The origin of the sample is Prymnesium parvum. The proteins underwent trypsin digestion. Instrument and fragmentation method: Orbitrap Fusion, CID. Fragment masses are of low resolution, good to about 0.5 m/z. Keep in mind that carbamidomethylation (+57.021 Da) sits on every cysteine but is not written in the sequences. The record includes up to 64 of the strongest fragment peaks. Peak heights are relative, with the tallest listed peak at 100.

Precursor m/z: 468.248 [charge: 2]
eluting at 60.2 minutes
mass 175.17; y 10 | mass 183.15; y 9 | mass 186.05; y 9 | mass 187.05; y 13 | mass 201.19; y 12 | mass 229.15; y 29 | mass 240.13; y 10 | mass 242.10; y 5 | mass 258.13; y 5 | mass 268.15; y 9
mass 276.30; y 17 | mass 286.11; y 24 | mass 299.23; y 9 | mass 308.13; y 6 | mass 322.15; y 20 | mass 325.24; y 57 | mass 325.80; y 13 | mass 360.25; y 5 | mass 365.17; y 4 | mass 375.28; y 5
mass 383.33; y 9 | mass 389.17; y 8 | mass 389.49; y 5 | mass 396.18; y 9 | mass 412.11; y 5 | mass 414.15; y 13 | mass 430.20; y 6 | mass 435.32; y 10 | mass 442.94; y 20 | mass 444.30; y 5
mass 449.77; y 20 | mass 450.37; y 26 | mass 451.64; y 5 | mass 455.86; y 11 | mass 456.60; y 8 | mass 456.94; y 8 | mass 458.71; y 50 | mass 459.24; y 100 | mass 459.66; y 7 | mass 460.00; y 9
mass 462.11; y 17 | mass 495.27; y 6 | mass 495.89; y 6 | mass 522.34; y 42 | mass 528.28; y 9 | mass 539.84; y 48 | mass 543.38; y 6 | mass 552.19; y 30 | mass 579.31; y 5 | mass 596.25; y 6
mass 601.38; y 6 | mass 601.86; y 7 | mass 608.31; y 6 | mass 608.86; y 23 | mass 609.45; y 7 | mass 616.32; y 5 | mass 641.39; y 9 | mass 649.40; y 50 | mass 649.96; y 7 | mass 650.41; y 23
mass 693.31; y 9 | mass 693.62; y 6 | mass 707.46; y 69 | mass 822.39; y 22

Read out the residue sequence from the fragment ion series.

The precursor, m/z 468.248 with charge state 2+, has neutral mass 934.481 Da.

y-ion series, C-terminus onward, starting at 19.018 (water plus a proton):
y1 175.17: +156.15 = R
y2 322.15: +146.98 = F
y3 435.32: +113.17 = L/I
y4 522.34: +87.02 = S
y5 650.41: +128.07 = K/Q
y6 707.46: +57.05 = G
y7 822.39: +114.93 = D
Mass difference, last y ion to MH+: 113.10 = L/I

b ladder, starting at 1.007 for a proton, read from the N-terminus:
b2 229.15: +228.14 = a gap that could be D + L/I, or E + V, or M + P, or N + N
b3 286.11: +56.96 = G
b4 414.15: +128.04 = K/Q

So the match is IDGQSIFR, and its mass works out to 934.487 Da. The mass differences alone cannot distinguish L from I or K from Q.

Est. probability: 0.99
Ions assigned: precursor-H2O++ at 459.24 | y6 at 707.46 | y4 at 522.34 | b2 at 229.15 | b3 at 286.11 | y5 at 650.41 | y7 at 822.39 | y2 at 322.15 | y5++ at 325.80 | b4 at 414.15 | a2 at 201.19 | y3 at 435.32 | y1 at 175.17 | b4-H2O at 396.18 | b3-H2O at 268.15 | b6-H2O at 596.25 | a3 at 258.13